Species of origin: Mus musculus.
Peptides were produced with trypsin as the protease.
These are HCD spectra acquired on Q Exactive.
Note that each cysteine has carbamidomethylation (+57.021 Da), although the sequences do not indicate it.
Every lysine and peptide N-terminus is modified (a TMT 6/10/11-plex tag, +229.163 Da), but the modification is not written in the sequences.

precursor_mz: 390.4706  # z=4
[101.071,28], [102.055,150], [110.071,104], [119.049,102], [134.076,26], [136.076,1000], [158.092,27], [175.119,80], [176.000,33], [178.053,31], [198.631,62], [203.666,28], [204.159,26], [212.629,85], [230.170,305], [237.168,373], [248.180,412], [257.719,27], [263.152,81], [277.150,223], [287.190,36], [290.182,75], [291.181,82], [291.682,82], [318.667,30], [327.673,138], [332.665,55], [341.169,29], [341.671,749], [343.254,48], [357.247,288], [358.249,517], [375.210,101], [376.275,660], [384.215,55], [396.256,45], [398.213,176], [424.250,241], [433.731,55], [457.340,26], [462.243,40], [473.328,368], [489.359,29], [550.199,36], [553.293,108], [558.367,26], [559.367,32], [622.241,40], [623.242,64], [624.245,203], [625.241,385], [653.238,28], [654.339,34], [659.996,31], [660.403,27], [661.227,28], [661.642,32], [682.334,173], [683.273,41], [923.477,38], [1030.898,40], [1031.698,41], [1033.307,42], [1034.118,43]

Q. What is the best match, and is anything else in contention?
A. GHEELAGYPK
Probability: 99%

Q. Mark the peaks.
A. 376.275 is y_1, 473.328 is y_2, 237.168 is y_2++, 287.190 is b_1, 424.250 is b_2, 212.629 is b_2++, 553.293 is b_3, 277.150 is b_3++, 682.334 is b_4, 341.671 is b_4++, 398.213 is b_5++, 433.731 is b_6++, 923.477 is b_7, 462.243 is b_7++, 332.665 is b_4-H2O++, 396.256 is a_2, 654.339 is a_4, 102.055 is imm(E), 110.071 is imm(H), 136.076 is imm(Y), 230.170 is intact tag

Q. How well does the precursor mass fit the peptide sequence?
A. Theory gives m/z 390.4712; the error is then -1.5 ppm.

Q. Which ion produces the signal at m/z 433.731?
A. For m/z 433.731, the assignment is b_6++: the first 6 residues (GHEELA), charge 2+.